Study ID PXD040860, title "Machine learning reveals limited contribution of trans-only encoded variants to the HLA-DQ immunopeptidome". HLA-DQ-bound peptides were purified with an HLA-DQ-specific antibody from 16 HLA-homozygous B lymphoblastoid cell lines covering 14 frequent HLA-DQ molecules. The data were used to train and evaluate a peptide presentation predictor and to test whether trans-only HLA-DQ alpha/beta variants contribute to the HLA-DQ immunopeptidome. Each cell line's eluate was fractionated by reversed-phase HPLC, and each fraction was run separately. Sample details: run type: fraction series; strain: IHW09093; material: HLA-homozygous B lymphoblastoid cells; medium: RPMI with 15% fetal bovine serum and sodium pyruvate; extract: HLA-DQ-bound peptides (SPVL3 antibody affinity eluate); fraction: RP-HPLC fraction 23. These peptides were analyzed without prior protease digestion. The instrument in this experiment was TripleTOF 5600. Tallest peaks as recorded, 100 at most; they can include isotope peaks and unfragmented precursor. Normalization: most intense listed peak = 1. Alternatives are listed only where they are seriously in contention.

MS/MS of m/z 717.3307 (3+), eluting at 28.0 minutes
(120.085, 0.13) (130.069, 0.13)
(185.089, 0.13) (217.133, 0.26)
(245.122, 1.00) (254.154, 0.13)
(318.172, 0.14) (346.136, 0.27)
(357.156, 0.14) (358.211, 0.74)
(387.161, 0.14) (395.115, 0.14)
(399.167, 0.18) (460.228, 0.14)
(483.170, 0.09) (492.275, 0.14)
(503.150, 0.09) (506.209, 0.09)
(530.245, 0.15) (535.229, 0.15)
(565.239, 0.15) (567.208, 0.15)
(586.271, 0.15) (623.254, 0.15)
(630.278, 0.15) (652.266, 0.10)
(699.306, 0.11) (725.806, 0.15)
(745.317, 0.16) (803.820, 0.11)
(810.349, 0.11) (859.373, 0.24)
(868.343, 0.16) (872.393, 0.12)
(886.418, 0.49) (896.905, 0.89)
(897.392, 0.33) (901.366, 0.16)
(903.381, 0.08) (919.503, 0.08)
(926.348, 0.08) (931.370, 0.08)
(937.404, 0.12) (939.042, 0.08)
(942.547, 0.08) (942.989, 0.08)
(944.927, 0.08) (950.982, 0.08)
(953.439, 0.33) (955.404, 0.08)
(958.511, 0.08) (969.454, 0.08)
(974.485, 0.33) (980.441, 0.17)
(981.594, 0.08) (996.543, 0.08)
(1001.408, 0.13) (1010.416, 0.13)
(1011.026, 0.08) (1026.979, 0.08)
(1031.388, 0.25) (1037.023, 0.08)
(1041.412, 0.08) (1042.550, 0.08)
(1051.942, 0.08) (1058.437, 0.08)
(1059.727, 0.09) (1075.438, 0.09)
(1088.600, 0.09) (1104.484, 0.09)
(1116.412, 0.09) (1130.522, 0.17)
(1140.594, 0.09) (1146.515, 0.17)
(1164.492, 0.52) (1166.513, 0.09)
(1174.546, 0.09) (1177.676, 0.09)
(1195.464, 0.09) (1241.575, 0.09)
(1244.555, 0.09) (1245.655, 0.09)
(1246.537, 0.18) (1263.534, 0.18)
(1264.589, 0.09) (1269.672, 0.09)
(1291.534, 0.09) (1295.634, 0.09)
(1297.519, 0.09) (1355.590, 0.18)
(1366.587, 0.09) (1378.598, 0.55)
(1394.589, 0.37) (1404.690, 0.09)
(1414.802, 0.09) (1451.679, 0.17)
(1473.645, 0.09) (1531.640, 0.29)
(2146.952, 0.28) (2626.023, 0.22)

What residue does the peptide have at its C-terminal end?
It is glycine (G).

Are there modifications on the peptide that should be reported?
None.

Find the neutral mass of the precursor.
That works out to 2148.970 Da: (m/z − 1.00728) × 3.

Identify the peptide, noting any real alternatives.
PFLPSTEDVYDCRVEHWG - high

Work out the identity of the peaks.
a2+ (217.133); b3+ (358.211); y12-H2O++ (745.317); y7+ (886.418); b16++ (944.927); y16++ (953.439); y8+ (1001.408); y17++ (1026.979); y9+ (1164.492); y10-NH3+ (1246.537); y10+ (1263.534); b11+ (1264.589); y11+ (1378.598)

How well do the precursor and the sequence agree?
Calc. m/z 717.3264, error +5.9 ppm.

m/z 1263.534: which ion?
For m/z 1263.534, the assignment is y10+: the last 10 residues (VYDCRVEHWG), charge 1+.

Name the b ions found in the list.
b3, b11 and b16.